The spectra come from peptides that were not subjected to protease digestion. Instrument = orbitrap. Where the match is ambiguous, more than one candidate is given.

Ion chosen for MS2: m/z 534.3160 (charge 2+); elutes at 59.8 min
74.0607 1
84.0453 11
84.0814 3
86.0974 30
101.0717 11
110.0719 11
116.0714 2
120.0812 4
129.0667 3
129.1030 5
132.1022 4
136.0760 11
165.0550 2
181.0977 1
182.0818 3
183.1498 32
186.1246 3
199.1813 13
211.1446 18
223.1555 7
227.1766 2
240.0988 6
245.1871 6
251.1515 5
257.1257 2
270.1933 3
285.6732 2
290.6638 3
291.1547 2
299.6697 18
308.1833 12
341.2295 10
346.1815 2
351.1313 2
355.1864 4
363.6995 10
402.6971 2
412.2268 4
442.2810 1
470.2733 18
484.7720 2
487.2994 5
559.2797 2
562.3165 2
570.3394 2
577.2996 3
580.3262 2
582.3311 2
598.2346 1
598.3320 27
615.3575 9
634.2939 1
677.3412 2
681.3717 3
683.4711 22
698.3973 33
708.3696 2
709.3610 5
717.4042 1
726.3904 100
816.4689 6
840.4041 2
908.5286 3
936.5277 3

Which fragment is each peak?
84.0453 immonium E-H2O
86.0974 immonium L/I
101.0717 immonium Q
132.1022 y1
183.1498 int PL-CO
211.1446 int PL
227.1766 y2-H2O
245.1871 y2
257.1257 int QQ
270.1933 b2
290.6638 b5-H2O^2
291.1547 b5-NH3^2
299.6697 b5^2
341.2295 b3
355.1864 b6-NH3^2
363.6995 b6^2
412.2268 b7^2
442.2810 a4
470.2733 b4
570.3394 a5
580.3262 b5-H2O
598.3320 b5
698.3973 a6
709.3610 b6-NH3
726.3904 b6
908.5286 a8
936.5277 b8

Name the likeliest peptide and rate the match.
RLAEQQPLL
Confidence in the match: 99%

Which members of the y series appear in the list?
y1 and y2.